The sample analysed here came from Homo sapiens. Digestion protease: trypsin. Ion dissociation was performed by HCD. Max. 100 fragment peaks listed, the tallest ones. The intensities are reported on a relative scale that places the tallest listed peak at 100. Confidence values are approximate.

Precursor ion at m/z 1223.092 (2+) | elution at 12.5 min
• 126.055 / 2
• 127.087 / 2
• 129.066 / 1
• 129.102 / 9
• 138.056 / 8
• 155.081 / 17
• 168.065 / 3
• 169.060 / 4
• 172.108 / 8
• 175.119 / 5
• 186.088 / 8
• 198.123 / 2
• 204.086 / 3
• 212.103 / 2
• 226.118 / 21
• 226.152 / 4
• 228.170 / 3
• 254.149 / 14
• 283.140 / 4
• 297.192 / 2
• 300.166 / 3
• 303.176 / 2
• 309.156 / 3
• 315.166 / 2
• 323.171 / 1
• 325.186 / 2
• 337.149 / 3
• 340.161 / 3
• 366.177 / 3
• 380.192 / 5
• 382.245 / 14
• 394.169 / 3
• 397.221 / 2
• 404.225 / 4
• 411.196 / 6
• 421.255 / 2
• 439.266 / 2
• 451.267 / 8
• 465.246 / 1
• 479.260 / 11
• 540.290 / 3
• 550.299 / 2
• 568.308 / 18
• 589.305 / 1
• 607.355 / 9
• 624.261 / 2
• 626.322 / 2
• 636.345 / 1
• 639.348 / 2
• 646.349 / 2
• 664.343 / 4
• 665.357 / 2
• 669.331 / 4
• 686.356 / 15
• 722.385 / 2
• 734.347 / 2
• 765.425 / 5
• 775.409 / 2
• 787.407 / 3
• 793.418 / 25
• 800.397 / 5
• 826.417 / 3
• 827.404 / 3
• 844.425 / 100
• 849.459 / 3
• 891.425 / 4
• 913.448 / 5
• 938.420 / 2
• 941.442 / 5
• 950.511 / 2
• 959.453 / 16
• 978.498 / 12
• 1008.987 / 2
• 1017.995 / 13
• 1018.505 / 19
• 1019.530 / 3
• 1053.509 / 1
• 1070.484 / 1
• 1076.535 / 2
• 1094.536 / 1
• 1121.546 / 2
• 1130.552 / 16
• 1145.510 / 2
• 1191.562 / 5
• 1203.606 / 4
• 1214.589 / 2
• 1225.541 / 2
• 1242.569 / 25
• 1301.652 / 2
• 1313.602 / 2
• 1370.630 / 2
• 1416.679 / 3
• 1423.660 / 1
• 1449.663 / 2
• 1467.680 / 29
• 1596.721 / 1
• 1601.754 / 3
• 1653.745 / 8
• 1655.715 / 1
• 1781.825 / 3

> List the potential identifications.
GQPGAPGVKGEPGAPGEN(+0.98)GTPGQTGAR
Match probability: 0.99

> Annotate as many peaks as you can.
175.119 y1 +R
303.176 y3 +GA
404.225 y4 +T
589.305 y6 +GQ
686.356 y7 +P
787.407 y8 +T
844.425 y9 +G
959.453 y10 +N(+0.98)
1145.510 y12 +GE
1242.569 y13 +P
1313.602 y14 +A
1370.630 y15 +G
1467.680 y16 +P
734.347 y16++
1596.721 y17 +E
1653.745 y18 +G
1781.825 y19 +K
891.425 y19++
1017.995 y22++ +PGV
1053.509 y23++ +A
1130.552 y25++ +PG
186.088 b2 +GQ
283.140 b3 +P
340.161 b4 +G
411.196 b5 +A
664.343 b8 +PGV
849.459 b10 +KG
978.498 b11 +E
1203.606 b14 +PGA
1601.754 b18
669.331 y7-NH3
826.417 y9-H2O
827.404 y9-NH3
941.442 y10-H2O
1070.484 y11-H2O
1225.541 y13-NH3
1449.663 y16-H2O
1008.987 y22-H2O++
1121.546 y25-H2O++
169.060 b2-NH3
394.169 b5-NH3
775.409 b9-NH3
636.345 a8
1214.589 parent-NH3++
127.087 internal PG-CO
129.066 internal GA
155.081 internal PG
198.123 internal QP-CO
226.118 internal QP
228.170 internal VK
254.149 internal PGV
315.166 internal KGE
323.171 internal PGAP
325.186 internal APGV
380.192 internal PGAPG
382.245 internal PGVK
439.266 internal PGVKG
479.260 internal PGAPGV
568.308 internal PGVKGE
1018.505 y22++ M+1

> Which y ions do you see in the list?
y1, y3, y4, y6, y7, y8, y9, y10, y12, y13, y14, y15, y16, y17, y18, y19, y22, y23 and y25.

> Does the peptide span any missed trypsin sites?
missed=1; after K9.

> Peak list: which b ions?
b2, b3, b4, b5, b8, b10, b11, b14 and b18.

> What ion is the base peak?
That peak, m/z 844.425, is y9: the last 9 residues (GTPGQTGAR), charge 1+.